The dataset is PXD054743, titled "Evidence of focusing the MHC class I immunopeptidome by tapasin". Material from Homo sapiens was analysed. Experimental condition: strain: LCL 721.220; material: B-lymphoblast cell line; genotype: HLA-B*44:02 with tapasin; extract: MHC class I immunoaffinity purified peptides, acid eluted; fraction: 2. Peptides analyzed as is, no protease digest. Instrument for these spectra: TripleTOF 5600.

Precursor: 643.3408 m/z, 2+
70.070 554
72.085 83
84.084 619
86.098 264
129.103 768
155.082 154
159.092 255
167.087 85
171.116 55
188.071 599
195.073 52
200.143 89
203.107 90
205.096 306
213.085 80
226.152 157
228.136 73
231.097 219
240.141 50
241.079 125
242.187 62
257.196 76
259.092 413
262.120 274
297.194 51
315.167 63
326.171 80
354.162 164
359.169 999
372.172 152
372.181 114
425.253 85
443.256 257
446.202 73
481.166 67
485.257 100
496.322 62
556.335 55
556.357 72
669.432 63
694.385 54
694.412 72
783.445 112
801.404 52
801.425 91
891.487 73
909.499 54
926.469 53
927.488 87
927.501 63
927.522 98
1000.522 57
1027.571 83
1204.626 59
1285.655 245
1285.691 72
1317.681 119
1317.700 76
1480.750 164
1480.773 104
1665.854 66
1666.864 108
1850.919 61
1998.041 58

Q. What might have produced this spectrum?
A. EELLKVAGSPGW
How sure: 99%

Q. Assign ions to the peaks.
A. 205.096 y1 +W, 262.120 y2 +G, 359.169 y3 +P, 446.202 y4 +S, 801.425 y8, 259.092 b2 +EE, 372.181 b3 +L, 485.257 b4 +L, 927.522 b9, 241.079 b2-H2O, 354.162 b3-H2O, 694.412 b6-H2O, 909.499 b9-H2O, 231.097 a2, 228.136 internal-VAG, 315.167 internal-VAGS, 86.098 imm L/I, 159.092 imm W

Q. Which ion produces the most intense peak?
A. The annotation at m/z 359.169 is y3, which stands for the last 3 residues (PGW), charge 1+.